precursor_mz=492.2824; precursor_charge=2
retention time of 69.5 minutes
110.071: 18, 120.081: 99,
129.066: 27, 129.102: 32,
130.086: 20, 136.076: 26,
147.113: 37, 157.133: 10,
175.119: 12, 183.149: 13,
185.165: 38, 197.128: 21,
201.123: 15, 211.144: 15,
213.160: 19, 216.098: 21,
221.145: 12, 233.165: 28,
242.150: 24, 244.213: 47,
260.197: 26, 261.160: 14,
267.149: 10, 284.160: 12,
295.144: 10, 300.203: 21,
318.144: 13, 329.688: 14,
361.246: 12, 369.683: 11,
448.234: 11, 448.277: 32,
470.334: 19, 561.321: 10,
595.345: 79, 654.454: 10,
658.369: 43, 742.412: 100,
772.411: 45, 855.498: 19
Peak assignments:
ion	m/z
y1	147.113
y2	260.197
y3	361.246
y4	448.277
y5	595.345
y6	742.412
y7	855.498
b2	129.066
b3	242.150
y1-H2O	129.102
y1-NH3	130.086
int(LF-CO)	233.165
int(LF)	261.160
int(FF-CO)	267.149
int(FF)	295.144
imm. F	120.081
Proposed sequence: GALFFSTLK, 0.99
Elemental formula: C48H74N10O12; Calculated monoisotopic mass: 982.5488 Da; Intensity explained: 55%; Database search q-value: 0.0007; Residues the ladder does not order: G1-A2

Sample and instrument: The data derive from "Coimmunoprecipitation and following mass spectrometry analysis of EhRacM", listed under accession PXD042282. Sample origin: Entamoeba histolytica HM-1:IMSS. Sample conditions: strain: HM-1:IMSS; material: trophozoites; genotype: empty vector (pEhEx-HA mock); treatment: DSP crosslinking; medium: BIS medium; extract: anti-HA co-immunoprecipitation eluate. Protein cleavage by trypsin. The mass spectrometer used for acquisition was Orbitrap Fusion Lumos.